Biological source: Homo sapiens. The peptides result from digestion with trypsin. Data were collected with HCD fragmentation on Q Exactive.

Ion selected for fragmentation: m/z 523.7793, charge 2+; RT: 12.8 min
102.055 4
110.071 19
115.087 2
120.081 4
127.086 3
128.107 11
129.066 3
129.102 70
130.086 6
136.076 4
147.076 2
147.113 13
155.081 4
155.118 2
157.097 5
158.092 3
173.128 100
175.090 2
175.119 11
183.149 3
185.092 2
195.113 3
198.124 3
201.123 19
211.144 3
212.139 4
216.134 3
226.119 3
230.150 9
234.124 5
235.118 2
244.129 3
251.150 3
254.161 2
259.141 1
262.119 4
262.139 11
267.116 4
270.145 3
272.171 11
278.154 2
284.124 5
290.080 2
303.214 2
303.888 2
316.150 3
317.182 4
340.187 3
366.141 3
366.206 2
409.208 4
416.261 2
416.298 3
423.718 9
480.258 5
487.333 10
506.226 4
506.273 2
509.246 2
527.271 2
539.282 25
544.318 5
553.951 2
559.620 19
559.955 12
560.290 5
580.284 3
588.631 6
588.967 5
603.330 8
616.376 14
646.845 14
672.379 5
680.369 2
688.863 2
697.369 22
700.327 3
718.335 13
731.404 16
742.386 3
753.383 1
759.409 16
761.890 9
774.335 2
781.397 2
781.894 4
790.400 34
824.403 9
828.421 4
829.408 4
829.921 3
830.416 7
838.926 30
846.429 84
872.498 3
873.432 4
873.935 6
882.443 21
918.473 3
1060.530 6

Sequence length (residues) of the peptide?
Peptide length = 9 residues.

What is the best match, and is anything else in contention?
SIDDEALRK
Conf.: confident, 99%
Not ruled out: -

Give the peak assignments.
147.113 y1; 303.214 y2; 416.298 y3; 487.333 y4; 616.376 y5; 731.404 y6; 366.206 y6++; 846.429 y7; 423.718 y7++; 480.258 y8++; 201.123 b2; 316.150 b3; 129.102 y1-H2O; 130.086 y1-NH3; 828.421 y7-H2O; 829.408 y7-NH3; 173.128 a2; 102.055 imm. E